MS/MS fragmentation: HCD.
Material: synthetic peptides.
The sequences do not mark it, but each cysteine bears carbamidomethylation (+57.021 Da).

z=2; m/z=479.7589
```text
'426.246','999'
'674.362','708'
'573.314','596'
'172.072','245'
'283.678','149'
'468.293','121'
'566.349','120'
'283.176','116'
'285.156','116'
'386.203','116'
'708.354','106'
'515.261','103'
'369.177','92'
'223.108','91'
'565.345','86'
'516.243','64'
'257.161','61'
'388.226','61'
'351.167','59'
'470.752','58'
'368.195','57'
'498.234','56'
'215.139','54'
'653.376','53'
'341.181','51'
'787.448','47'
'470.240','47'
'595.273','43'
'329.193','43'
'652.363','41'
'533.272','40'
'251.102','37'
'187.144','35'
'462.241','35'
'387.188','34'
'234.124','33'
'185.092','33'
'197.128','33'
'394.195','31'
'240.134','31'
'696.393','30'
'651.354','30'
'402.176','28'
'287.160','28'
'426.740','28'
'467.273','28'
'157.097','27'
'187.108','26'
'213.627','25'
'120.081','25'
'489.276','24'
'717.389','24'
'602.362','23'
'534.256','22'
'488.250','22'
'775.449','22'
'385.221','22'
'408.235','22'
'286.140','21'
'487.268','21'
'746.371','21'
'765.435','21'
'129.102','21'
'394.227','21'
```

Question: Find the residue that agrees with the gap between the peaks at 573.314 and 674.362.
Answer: Gap: 101.048 | Match: threonine (T) | Residue mass: 101.048

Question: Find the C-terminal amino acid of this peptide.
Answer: Arginine, written R.

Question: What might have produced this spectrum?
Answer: GNITFPPGR
How sure: secure, 99%

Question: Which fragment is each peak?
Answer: 120.081 imm F, 172.072 b2, 187.144 int IT-CO, 197.128 int IT-H2O, 213.627 y4++, 215.139 int IT, 257.161 a3, 285.156 b3, 287.160 y5++, 329.193 y3, 368.195 b4-H2O, 369.177 b4-NH3, 385.221 y7-H2O++, 386.203 b4, 394.227 y7++, 408.235 y4-H2O, 426.246 y4, 470.752 precursor-H2O++, 515.261 b5-H2O, 516.243 b5-NH3, 533.272 b5, 573.314 y5, 674.362 y6, 787.448 y7

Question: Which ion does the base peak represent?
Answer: m/z 426.246 is labelled y4, which refers to the last 4 residues (PPGR), charge 1+.

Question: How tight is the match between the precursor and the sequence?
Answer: By calculation the m/z is 479.7589, which means an error of 0.0 ppm.

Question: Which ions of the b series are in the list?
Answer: b2, b3, b4 and b5.